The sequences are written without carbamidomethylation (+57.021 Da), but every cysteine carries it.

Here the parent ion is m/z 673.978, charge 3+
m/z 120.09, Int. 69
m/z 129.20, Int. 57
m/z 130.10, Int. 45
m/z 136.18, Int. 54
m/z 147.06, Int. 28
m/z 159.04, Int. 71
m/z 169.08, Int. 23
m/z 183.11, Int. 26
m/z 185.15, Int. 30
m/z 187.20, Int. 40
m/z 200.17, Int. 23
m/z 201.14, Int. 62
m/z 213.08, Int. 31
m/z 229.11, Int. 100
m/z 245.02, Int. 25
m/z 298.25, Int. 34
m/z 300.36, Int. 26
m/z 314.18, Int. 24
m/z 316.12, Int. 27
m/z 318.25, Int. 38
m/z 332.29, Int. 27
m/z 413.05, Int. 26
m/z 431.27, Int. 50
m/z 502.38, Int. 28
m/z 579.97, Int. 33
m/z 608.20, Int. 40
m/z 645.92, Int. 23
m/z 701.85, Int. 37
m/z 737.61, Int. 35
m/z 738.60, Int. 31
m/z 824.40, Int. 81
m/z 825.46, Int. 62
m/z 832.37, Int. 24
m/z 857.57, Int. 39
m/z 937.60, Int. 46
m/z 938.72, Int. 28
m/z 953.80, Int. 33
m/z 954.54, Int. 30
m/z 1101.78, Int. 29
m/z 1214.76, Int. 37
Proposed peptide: IDEWMMNYLSEFEGKK - confident
PTMs: none | Elemental formula: C91H134N20O28S2 | Monoisotopic mass: 2018.9118 Da | Intensity explained: 52% | Protein: Chaperone protein HtpG (htpG, P57555) | Protein positions: 464-479 | Precursor neutral mass: 2018.912 Da
Peak identities:
m/z 120.09, Int. 69 [immonium F]
m/z 129.20, Int. 57 [y1-H2O]
m/z 130.10, Int. 45 [unassigned]
m/z 136.18, Int. 54 [immonium Y]
m/z 147.06, Int. 28 [y1]
m/z 159.04, Int. 71 [immonium W]
m/z 169.08, Int. 23 [unassigned]
m/z 183.11, Int. 26 [unassigned]
m/z 185.15, Int. 30 [unassigned]
m/z 187.20, Int. 40 [unassigned]
m/z 200.17, Int. 23 [unassigned]
m/z 201.14, Int. 62 [a2]
m/z 213.08, Int. 31 [unassigned]
m/z 229.11, Int. 100 [b2]
m/z 245.02, Int. 25 [unassigned]
m/z 298.25, Int. 34 [unassigned]
m/z 300.36, Int. 26 [unassigned]
m/z 314.18, Int. 24 [y3-H2O]
m/z 316.12, Int. 27 [unassigned]
m/z 318.25, Int. 38 [unassigned]
m/z 332.29, Int. 27 [y3]
m/z 413.05, Int. 26 [y7²⁺]
m/z 431.27, Int. 50 [unassigned]
m/z 502.38, Int. 28 [unassigned]
m/z 579.97, Int. 33 [unassigned]
m/z 608.20, Int. 40 [y5 or y10²⁺]
m/z 645.92, Int. 23 [unassigned]
m/z 701.85, Int. 37 [unassigned]
m/z 737.61, Int. 35 [y6]
m/z 738.60, Int. 31 [unassigned]
m/z 824.40, Int. 81 [y7]
m/z 825.46, Int. 62 [unassigned]
m/z 832.37, Int. 24 [y13²⁺]
m/z 857.57, Int. 39 [unassigned]
m/z 937.60, Int. 46 [y8 or b15²⁺]
m/z 938.72, Int. 28 [unassigned]
m/z 953.80, Int. 33 [y15²⁺]
m/z 954.54, Int. 30 [unassigned]
m/z 1101.78, Int. 29 [unassigned]
m/z 1214.76, Int. 37 [y10]

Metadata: The specimen is from Buchnera aphidicola str. APS (Acyrthosiphon pisum). Sample details: strain: APS (symbiont of Acyrthosiphon pisum); material: Buchnera cells isolated from pea aphids; host: Acyrthosiphon pisum line LSR1, 4th instar. The proteins were cleaved with trypsin. Analysis was carried out on Orbitrap Fusion. Expect fragment mass errors of up to 0.5 m/z.